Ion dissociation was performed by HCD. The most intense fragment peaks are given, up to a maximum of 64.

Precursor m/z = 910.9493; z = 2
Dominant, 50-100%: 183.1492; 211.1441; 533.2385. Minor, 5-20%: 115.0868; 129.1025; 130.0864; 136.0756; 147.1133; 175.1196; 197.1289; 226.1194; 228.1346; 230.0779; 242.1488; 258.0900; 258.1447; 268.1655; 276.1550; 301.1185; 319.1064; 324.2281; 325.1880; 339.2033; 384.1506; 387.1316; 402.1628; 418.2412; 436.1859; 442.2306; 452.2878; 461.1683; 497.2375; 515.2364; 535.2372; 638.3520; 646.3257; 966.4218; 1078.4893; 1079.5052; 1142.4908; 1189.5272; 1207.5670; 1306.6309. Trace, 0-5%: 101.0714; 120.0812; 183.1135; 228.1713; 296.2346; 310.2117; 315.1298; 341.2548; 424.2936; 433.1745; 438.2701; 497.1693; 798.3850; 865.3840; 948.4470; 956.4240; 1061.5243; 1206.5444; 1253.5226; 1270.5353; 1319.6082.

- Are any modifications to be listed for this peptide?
  Yep: oxidation on M11 and carbamidomethylation on C14.

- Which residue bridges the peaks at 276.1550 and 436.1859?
  Measured gap 160.0309 versus residue mass 160.0306: a match to cysteine (C) with carbamidomethylation.

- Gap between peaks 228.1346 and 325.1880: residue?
  The step is 97.0534; proline (P) has residue mass 97.0528 and matches it.

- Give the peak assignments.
  101.0714 → a2
129.1025 → y1-H2O
130.0864 → y1-NH3
136.0756 → immonium Y
147.1133 → y1
228.1346 → b3
258.1447 → y2-H2O
268.1655 → int(AVP)
276.1550 → y2
310.2117 → int(VPL)
315.1298 → int(QGE)
324.2281 → int(PLI)
325.1880 → b4
387.1316 → int(PC(cam)E)
436.1859 → y3
438.2701 → b5
452.2878 → int(PLIQ)
497.1693 → int(GEYM(ox))
515.2364 → y4-H2O
533.2385 → y4
638.3520 → int(PLIQGE)
646.3257 → y5
956.4240 → y7
1078.4893 → y9-CH4SO
1142.4908 → y9
1206.5444 → y10-CH4SO
1253.5226 → y10-NH3
1270.5353 → y10

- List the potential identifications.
  * GAVPLIQGEYM(ox)IPC(cam)EK, probability 0.99

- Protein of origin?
  Cathepsin D (CTSD, P07339), residues 316 to 331.